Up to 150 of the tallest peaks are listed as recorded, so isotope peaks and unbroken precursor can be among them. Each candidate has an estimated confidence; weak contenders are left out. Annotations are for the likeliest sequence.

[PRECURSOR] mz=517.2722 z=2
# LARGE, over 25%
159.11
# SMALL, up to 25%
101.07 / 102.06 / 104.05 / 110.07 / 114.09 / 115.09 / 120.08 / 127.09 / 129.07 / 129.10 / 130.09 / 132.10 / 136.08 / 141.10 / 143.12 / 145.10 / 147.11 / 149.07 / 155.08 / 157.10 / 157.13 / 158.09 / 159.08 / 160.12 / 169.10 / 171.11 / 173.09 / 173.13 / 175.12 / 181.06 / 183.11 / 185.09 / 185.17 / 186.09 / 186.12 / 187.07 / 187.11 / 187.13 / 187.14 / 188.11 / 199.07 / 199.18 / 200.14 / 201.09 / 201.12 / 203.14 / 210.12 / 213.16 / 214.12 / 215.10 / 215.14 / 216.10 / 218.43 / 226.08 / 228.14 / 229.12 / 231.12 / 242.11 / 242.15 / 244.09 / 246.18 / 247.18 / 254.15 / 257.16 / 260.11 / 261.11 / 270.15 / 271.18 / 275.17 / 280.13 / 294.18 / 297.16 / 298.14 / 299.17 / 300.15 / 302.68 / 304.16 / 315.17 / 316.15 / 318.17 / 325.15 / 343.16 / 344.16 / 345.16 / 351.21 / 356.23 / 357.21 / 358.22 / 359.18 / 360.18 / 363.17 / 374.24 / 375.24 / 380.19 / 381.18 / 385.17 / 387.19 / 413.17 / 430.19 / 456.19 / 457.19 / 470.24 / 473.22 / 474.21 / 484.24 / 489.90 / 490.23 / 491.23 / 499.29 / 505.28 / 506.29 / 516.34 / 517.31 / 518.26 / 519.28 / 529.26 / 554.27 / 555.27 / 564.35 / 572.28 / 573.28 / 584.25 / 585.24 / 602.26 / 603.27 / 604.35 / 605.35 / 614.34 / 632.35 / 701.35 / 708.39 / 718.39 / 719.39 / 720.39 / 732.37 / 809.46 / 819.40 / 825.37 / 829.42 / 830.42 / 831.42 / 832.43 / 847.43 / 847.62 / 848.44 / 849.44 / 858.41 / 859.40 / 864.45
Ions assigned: y1 +K = 147.11 | y2 +V = 246.18 | y3 +Q = 374.24 | y4 +M = 505.28 | y5 +V = 604.35 | y5(2+) = 302.68 | y6 +N = 718.39 | y7 +E = 847.43 | b2 +SV = 187.11 | b3 +E = 316.15 | b4 +N = 430.19 | b5 +V = 529.26 | y1-H2O = 129.10 | y1-NH3 = 130.09 | y3-H2O = 356.23 | y3-NH3 = 357.21 | y7-H2O = 829.42 | b2-H2O = 169.10 | b3-H2O = 298.14 | b4-NH3 = 413.17 | a2 = 159.11 | NV-CO internal = 186.12 | QV-CO internal = 200.14 | VE-CO internal = 201.12 | NV internal = 214.12 | EN-CO internal = 216.10 | EN-H2O internal = 226.08 | QV internal = 228.14 | VE internal = 229.12 | VM internal = 231.12 | EN internal = 244.09 | MQ internal = 260.11 | VEN-H2O internal = 325.15 | VEN internal = 343.16 | NVM internal = 345.16 | VMQ internal = 359.18 | NVMQ internal = 473.22 | imm. Q = 101.07 | imm. E = 102.06 | imm. M = 104.05 | a2 13C = 160.12 | NV-CO internal 13C = 187.13 | b2 13C = 188.11 | y2 13C = 247.18 | MQ internal 13C = 261.11 | VEN internal 13C = 344.16 | y3-NH3 13C = 358.22 | VMQ internal 13C = 360.18 | y3 13C = 375.24 | y4 13C = 506.29 | y5 13C = 605.35 | y6 13C = 719.39 | y6 13C2 = 720.39 | y7 13C = 848.44 | y7 13C2 = 849.44
Ranked matches:
1. SVENVMQVK [90%]
Formula: C43H76N12O15S
Theoretical neutral mass: 1032.5274 Da
Error: +2.4 ppm
Bond coverage: 7 of 8
Residues whose order the peaks leave open: S1-V2

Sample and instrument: Peptides were produced with trypsin as the protease. Instrument for these spectra: Q Exactive.